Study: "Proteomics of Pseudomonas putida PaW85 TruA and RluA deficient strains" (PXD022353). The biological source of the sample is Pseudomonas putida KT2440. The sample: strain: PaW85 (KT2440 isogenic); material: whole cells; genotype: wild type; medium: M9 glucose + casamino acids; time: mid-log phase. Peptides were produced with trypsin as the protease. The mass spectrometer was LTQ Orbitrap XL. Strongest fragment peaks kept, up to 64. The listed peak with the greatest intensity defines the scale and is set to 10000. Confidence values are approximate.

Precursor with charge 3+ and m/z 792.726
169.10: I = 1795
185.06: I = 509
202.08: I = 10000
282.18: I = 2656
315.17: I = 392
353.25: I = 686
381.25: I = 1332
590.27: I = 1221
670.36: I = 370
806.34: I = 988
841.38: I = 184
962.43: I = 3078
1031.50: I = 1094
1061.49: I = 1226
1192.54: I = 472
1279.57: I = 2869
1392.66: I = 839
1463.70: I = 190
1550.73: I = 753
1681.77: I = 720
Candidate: SNIPALVMSAISMVGVTDHYDR (tentative); alternatively SNIPAIVMSAISMVGVTDHYDR (tentative)
The sequence fits with Ile and with Leu.
Fragment annotation (best match):
  169.10 int(PA)
  185.06 b(2)-NH3
  202.08 b(2)
  282.18 int(IPA)
  315.17 b(3)
  381.25 int(PALV)
  590.27 y(4)
  806.34 y(6)
  841.38 y(15)++
  962.43 y(8)
  1031.50 y(19)++
  1061.49 y(9)
  1192.54 y(10)
  1279.57 y(11)
  1392.66 y(12)
  1463.70 y(13)
  1550.73 y(14)
  1681.77 y(15)